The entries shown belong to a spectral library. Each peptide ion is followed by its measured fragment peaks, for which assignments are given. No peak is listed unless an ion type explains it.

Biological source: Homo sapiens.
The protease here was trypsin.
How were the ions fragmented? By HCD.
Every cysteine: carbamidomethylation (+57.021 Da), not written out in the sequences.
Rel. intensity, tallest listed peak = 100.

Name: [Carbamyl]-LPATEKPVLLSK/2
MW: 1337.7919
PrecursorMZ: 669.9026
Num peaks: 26
102.056 10 imm. E
129.102 100 a1
130.087 22 y1-NH3
141.102 15 int. PA-CO
147.113 30 y1
157.097 8 b1
169.097 24 int. PA
197.129 7 int. PV
201.123 9 int. LS
216.134 10 y2-H2O
234.144 27 y2
240.134 3 int. EK-H2O
254.150 4 b2
258.145 9 int. EK
270.145 12 int. PAT
310.213 10 int. PVL
347.229 9 y3
399.188 4 int. PATE
423.295 3 int. PVLL
507.812 8 y9²⁺
582.848 14 y11-H2O²⁺
591.859 43 y11²⁺
656.434 22 y6
784.524 7 y7
913.564 7 y8
1085.653 4 y10
Confidence: almost certain, 99%

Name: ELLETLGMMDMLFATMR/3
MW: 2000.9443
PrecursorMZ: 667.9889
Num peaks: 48
102.055 3 a1
104.053 40 imm. M
120.081 25 imm. F
158.092 3 y1-NH3
161.074 2 int. GM-CO
175.119 14 y1
189.069 3 int. GM
191.118 3 int. FA-CO
215.139 17 a2
219.079 5 int. MD-CO
219.113 3 int. FA
225.123 2 b2-H2O
231.097 2 int. ET
243.134 17 b2
247.074 11 int. MD
272.161 3 int. TLG
289.132 6 y2-NH3
302.150 2 int. FAT-H2O
306.159 6 y2
320.159 3 int. FAT
326.171 8 int. LET-H2O
338.207 6 b3-H2O
344.181 4 int. LET
356.216 5 b3
378.115 5 int. MMD
390.180 5 y3-NH3
407.207 18 y3
435.136 5 int. GMMD
460.234 3 y4-H2O
461.216 3 y4-NH3
478.244 47 y4
485.261 2 b4
568.297 9 b5-H2O
586.307 4 b5
607.303 4 y5-H2O
608.289 3 y5-NH3
625.312 100 y5
681.383 6 b6-H2O
699.391 4 b6
720.390 4 y6-H2O
738.397 48 y6
756.418 8 b7
869.437 23 y7
887.450 5 b8
984.463 24 y8
1115.501 12 y9
1133.520 6 b10
1303.558 6 y11
Confidence: almost certain, 99%

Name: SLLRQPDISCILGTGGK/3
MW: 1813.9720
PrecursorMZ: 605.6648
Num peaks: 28
101.071 14 imm. Q
129.102 100 y1-H2O
130.086 17 y1-NH3
133.043 12 imm. C(cam)
147.113 25 y1
173.128 86 a2
183.113 8 b2-H2O
185.092 8 int. PD-CO
186.123 8 y2-H2O
201.123 34 b2
204.134 14 y2
213.087 23 int. PD
229.118 8 int. DI
248.069 11 int. SC
261.156 25 y3
362.204 17 y4
401.215 8 y5-H2O
419.225 46 y5
470.313 11 b4
497.243 9 int. RQPD
532.309 44 y6
598.369 11 b5
645.395 19 y7
805.423 12 y8
810.445 67 b7
892.453 14 y9
923.531 7 b8
992.550 7 b9-H2O
Confidence: almost certain, 99%

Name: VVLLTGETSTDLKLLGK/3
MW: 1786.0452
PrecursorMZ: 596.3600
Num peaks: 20
102.056 15 imm. E
129.103 83 y1-H2O
130.087 18 y1-NH3
147.113 24 y1
171.149 100 a2
186.124 8 y2-H2O
187.108 16 y2-NH3
199.144 61 b2
204.135 30 y2
270.108 8 int. TGE-H2O
288.119 13 int. TGE
312.229 12 b3
317.218 13 y3
430.303 12 y4
558.399 9 y5
671.482 9 y6
681.879 8 y13²⁺
786.515 7 y7
974.590 12 y9
1075.639 12 y10
Confidence: highly likely, 90%

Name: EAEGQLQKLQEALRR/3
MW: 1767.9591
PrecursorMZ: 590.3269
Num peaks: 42
101.071 30 imm. Q
102.055 83 a1
112.087 14 imm. R-NH3
169.061 19 int. EG-H2O
173.092 84 a2
175.119 88 y1
183.076 58 b2-H2O
186.087 41 int. GQ
187.071 22 int. EG
201.087 34 b2
242.149 16 int. QL
258.173 12 y4²⁺
297.119 31 int. EGQ-H2O
312.118 25 b3-H2O
315.130 12 int. EGQ
369.139 12 b4-H2O
386.166 12 int. AEGQ
386.725 9 y6²⁺
443.268 23 y7²⁺
480.620 10 y12³⁺
480.954 11 y12³⁺ isotope
490.266 13 b9-H2O²⁺
507.314 39 y8²⁺
515.340 9 y4
562.341 10 y9-H2O²⁺
562.831 20 y9-NH3²⁺
571.343 50 y9²⁺
584.323 17 p-H2O³⁺
619.372 12 y10-NH3²⁺
627.362 9 y5-NH3
627.885 77 y10²⁺
683.404 16 y11-NH3²⁺
691.913 21 y11²⁺
711.911 26 y12-NH3²⁺
720.425 100 y12²⁺
755.416 20 y6-NH3
775.943 16 y13-H2O²⁺
776.435 20 y13-NH3²⁺
784.946 52 y13²⁺
820.466 15 y14²⁺
820.967 17 y14²⁺ isotope
868.498 16 y7-NH3
Confidence: almost certain, 99%